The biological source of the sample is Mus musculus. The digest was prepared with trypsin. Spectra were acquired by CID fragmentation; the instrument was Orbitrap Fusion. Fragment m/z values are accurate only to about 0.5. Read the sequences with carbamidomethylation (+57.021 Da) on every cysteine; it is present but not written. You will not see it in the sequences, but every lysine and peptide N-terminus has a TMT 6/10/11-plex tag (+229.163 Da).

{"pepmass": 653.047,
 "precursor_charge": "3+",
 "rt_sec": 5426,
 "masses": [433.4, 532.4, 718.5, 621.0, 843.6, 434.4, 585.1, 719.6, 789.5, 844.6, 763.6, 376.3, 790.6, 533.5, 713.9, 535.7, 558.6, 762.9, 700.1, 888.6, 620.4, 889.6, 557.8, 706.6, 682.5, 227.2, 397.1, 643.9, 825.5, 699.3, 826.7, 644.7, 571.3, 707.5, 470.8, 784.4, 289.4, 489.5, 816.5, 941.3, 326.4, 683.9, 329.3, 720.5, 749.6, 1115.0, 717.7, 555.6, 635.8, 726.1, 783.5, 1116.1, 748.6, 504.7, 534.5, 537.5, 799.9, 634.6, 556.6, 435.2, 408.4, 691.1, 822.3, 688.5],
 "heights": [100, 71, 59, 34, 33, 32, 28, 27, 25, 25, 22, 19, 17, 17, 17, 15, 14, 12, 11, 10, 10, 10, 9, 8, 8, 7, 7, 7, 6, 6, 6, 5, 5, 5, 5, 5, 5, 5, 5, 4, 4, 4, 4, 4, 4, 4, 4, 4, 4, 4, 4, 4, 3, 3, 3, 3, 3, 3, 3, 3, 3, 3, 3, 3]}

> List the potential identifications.
1. VIYTHPEVAWVGK 0.99

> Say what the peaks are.
329.3 is b1 | 376.3 is y1 | 433.4 is y2 | 434.4 is y2 iso1 | 470.8 is b6++ | 532.4 is y3 | 533.5 is y3 iso1 | 535.7 is b7++ | 557.8 is y8++ | 585.1 is b8++ | 620.4 is b9++ | 688.5 is b4-H2O | 706.6 is b4 | 713.9 is b10++ | 718.5 is y4 | 719.6 is y4 iso1 | 762.9 is b11++ | 789.5 is y5 | 825.5 is b5-H2O | 843.6 is b5 | 888.6 is y6

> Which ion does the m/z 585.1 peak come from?
m/z 585.1 is b8++: the first 8 residues (VIYTHPEV), charge 2+.

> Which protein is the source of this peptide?
Dihydrolipoyl dehydrogenase, mitochondrial (Dld, O08749), residues 392 to 404.